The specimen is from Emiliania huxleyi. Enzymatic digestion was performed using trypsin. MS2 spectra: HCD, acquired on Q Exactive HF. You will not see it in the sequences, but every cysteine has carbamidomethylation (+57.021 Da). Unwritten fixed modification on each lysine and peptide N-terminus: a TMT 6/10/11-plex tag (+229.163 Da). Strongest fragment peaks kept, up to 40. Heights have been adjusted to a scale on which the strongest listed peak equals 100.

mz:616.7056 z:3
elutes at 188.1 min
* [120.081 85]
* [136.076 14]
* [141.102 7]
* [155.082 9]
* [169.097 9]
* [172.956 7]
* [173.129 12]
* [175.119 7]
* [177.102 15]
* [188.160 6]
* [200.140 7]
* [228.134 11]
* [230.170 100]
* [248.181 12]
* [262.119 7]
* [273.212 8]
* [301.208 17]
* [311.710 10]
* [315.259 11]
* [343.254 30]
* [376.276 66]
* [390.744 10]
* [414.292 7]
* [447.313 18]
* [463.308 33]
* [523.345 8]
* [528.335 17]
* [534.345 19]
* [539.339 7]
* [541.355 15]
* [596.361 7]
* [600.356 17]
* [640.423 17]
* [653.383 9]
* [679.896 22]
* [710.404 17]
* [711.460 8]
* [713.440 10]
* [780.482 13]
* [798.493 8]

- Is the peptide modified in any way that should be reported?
  Nope.

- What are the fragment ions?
  376.276 is y1; 539.339 is y2; 596.361 is y3; 653.383 is y4; 710.404 is y5; 343.254 is b1; 541.355 is b3; 640.423 is b4; 711.460 is b5; 798.493 is b6; 523.345 is b3-18; 780.482 is b6-18; 315.259 is a1; 228.134 is int(LGG); 136.076 is Imm-Y; 230.170 is intact tag

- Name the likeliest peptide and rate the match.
  IPTVASLNLGGGYK - 99%